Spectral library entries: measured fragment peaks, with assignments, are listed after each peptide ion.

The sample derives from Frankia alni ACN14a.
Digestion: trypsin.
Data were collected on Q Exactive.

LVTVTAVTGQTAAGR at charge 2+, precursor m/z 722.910
1) 110.072 -- 93
2) 115.087 -- 37
3) 120.081 -- 165
4) 129.103 -- 92
5) 136.076 -- 81
6) 143.118 -- 66 int. AV-CO
7) 158.093 -- 31 y1-NH3
8) 171.114 -- 31 int. AV
9) 173.093 -- 65 int. TA
10) 173.129 -- 228 int. VT-CO
11) 175.119 -- 287 y1
12) 183.114 -- 72 int. VT-H2O
13) 185.165 -- 483 a2
14) 201.124 -- 229 int. VT
15) 213.160 -- 458 b2
16) 215.141 -- 32
17) 232.141 -- 152 y2
18) 239.112 -- 33
19) 240.098 -- 58
20) 244.092 -- 87
21) 254.150 -- 64
22) 270.181 -- 60
23) 272.165 -- 34
24) 284.161 -- 91 int. TVT-H2O
25) 296.198 -- 435 b3-H2O
26) 302.171 -- 125 int. TVT
27) 314.208 -- 281 b3
28) 345.222 -- 31
29) 355.199 -- 186
30) 367.274 -- 61
31) 373.208 -- 82 int. TVTA
32) 387.167 -- 30
33) 395.272 -- 114
34) 397.245 -- 77
35) 450.272 -- 84
36) 454.263 -- 83
37) 468.280 -- 74
38) 475.264 -- 108 y5
39) 529.274 -- 86
40) 549.338 -- 65
41) 567.351 -- 127 b6-H2O
42) 603.319 -- 93 y6
43) 607.308 -- 33
44) 626.769 -- 55
45) 635.282 -- 99
46) 656.789 -- 78
47) 660.343 -- 545 y7
48) 665.301 -- 101
49) 699.379 -- 96
50) 713.346 -- 62
51) 761.391 -- 873 y8
52) 860.461 -- 646 y9
53) 911.461 -- 218
54) 913.478 -- 29 y10-H2O
55) 931.499 -- 615 y10
56) 989.524 -- 56
57) 1018.539 -- 34
58) 1032.544 -- 999 y11
59) 1088.595 -- 30
60) 1131.615 -- 251 y12
61) 1132.632 -- 83
62) 1187.571 -- 34
63) 1201.661 -- 89
64) 1232.661 -- 263 y13
Probability: 99%